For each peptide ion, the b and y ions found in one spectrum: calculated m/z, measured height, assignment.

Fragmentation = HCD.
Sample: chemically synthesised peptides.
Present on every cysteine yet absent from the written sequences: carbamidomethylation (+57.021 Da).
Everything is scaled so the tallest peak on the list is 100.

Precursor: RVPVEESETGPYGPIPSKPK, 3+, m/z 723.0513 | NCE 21
244.1656	41	y2
256.1768	16	b2
278.6763	17	y5(2+)
372.2605	5	y3
383.7447	24	y7(2+)
412.2554	28	y8(2+)
452.2980	10	b4
459.2926	4	y4
514.2563	22	b9(2+)
542.3135	76	y10(2+)
556.3453	100	y5
570.8242	51	y11(2+)
581.3406	11	b5
591.2935	25	b11(2+)
621.3481	54	y12(2+)
672.8251	24	b12(2+)
685.8694	8	y13(2+)
701.3359	70	b13(2+)
710.3832	23	b6
749.8622	12	b14(2+)
766.4822	88	y7
793.9067	8	y15(2+)
797.4152	15	b7
806.4043	43	b15(2+)
823.5036	42	y8
898.4467	7	b17(2+)
926.4578	30	b8
962.4942	16	b18(2+)
986.5670	10	y9
1027.5055	24	b9
1083.6198	27	y10
1084.5270	47	b10
1140.6411	16	y11
1241.6888	5	y12
1344.6431	9	b12
1401.6644	11	b13
1611.8013	9	b15

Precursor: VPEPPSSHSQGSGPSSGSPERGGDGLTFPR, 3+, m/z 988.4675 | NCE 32
175.1190	1	y1
197.1284	4	b2
272.1717	2	y2
326.1711	3	b3
538.2858	1	y10(2+)
690.3933	9	y6
880.3977	100	b19(2+)
887.4294	2	y18(2+)
959.4561	4	y20(2+)
1023.4854	2	y21(2+)
1067.0015	6	y22(2+)
1135.5309	4	y23(2+)
1179.0469	2	y24(2+)
1222.5573	2	b26(2+)
1271.0892	8	y26(2+)
1319.6156	9	y27(2+)
1384.1370	3	y28(2+)

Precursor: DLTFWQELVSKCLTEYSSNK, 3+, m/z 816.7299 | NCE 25
147.1128	2	y1
229.1183	38	b2
261.1557	2	y2
330.1660	32	b3
348.1878	3	y3
414.6903	2	y7(2+)
435.2198	6	y4
471.2324	1	y8(2+)
477.2344	5	b4
551.2477	2	y9(2+)
598.2831	11	y5
615.2952	6	y10(2+)
658.8112	21	y11(2+)
663.3137	7	b5
674.3508	2	b11(2+)
708.3454	15	y12(2+)
727.3257	10	y6
754.3661	3	b12(2+)
764.8875	9	y13(2+)
791.3723	3	b6
828.3734	25	y7
829.4087	23	y14(2+)
861.4320	2	b14(2+)
893.4380	41	y15(2+)
920.4149	4	b7
925.9533	2	b15(2+)
941.4575	7	y8
986.4777	100	y16(2+)
1033.4989	4	b8
1051.0010	1	b17(2+)
1060.0118	74	y17(2+)
1101.4882	12	y9
1110.5358	85	y18(2+)
1132.5674	5	b9
1229.5830	1	y10
1316.6151	4	y11
1415.6835	1	y12
1507.7250	2	b12

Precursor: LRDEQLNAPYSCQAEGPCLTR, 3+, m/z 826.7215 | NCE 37
175.1190	30	y1
276.1666	17	y2
321.6639	3	b5(2+)
323.6707	8	y5(2+)
385.2194	6	b3
389.2507	13	y3
435.2274	5	b7(2+)
470.7460	13	b8(2+)
514.2620	13	b4
549.2814	10	y4
642.3206	33	b5
644.3200	3	b11(2+)
646.3341	33	y5
703.3556	100	y6
755.4046	17	b6
769.8400	3	y13(2+)
788.3646	3	b13(2+)
832.3982	48	y7
869.4476	54	b7
903.4353	60	y8
940.4847	63	b8
1031.4939	22	y9
1191.5245	17	y10
1200.6007	13	b10
1278.5565	25	y11
1287.6328	6	b11
1441.6199	8	y12
1538.6726	8	y13

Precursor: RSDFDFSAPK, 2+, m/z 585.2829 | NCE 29
147.1128	9	y1
244.1656	100	y2
315.2027	9	y3
359.1674	10	b3
402.2347	3	y4
428.1852	2	b7(2+)
506.2358	2	b4
549.3031	15	y5
621.2627	33	b5
768.3311	7	b6
811.3985	5	y7
855.3632	18	b7
926.4003	81	b8
1013.4575	1	y9

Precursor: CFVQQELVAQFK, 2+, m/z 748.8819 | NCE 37
147.1128	15	y1
294.1812	44	y2
308.1064	100	b2
407.1747	43	b3
422.2398	15	y3
493.2769	64	y4
535.2333	4	b4
592.3453	25	y5
705.4294	17	y6
792.3345	2	b6
834.4720	14	y7
962.5306	9	y8
1090.5891	8	y9
1189.6576	7	y10

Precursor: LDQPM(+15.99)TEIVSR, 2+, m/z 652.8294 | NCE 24
175.1190	3	y1
229.1183	10	b2
262.1510	10	y2
357.1768	34	b3
361.2194	10	y3
426.2182	2	y7(2+)
474.3035	7	y4
474.7446	67	y8(2+)
538.7739	22	y9(2+)
596.2874	4	y10(2+)
601.2650	3	b5
603.3461	4	y5
704.3937	7	y6
831.3553	2	b7
851.4291	4	y7
944.4393	2	b8
948.4819	100	y8
1043.5078	2	b9
1076.5405	2	y9
1191.5674	2	y10

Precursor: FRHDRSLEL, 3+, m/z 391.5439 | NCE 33
132.1019	75	y1
221.1215	4	b3(2+)
278.6350	2	b4(2+)
304.1768	18	b2
356.6855	75	b5(2+)
400.2015	100	b6(2+)
435.2274	3	y7(2+)
441.2357	6	b3
456.7436	70	b7(2+)
521.2649	88	b8(2+)
556.2626	30	b4
732.3887	2	y6
799.3958	2	b6
912.4799	2	b7

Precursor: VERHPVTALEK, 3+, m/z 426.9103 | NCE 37
147.1128	37	y1
229.1183	5	b2
261.6428	11	b4(2+)
276.1554	23	y2
310.1692	15	b5(2+)
359.7034	21	b6(2+)
379.2263	5	y7(2+)
385.2194	85	b3
389.2395	17	y3
410.2272	23	b7(2+)
445.7458	22	b8(2+)
460.2766	10	y4
522.2783	100	b4
561.3243	31	y5
590.3276	2	y10(2+)
619.3311	3	b5
660.3926	11	y6
718.3995	4	b6
757.4454	4	y7
819.4471	3	b7
890.4843	10	b8
1003.5684	1	b9

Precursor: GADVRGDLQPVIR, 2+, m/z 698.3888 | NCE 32
175.1190	9	y1
244.0928	2	b3
484.3242	5	y4
576.8460	100	y10(2+)
671.3107	9	b7
725.4669	11	y6
897.5153	7	y8
912.4534	7	b9

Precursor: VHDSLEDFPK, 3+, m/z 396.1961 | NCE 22
147.1128	9	y1
196.1206	1	y3(2+)
237.1346	14	b2
244.1656	71	y2
253.6341	16	y4(2+)
276.6425	3	b5(2+)
318.1554	4	y5(2+)
341.1638	4	b6(2+)
352.1616	11	b3
391.2340	28	y3
398.6772	2	b7(2+)
439.1936	100	b4
506.2609	90	y4
544.2563	1	y9(2+)
552.2776	55	b5
635.3035	73	y5
681.3203	6	b6
796.3472	6	b7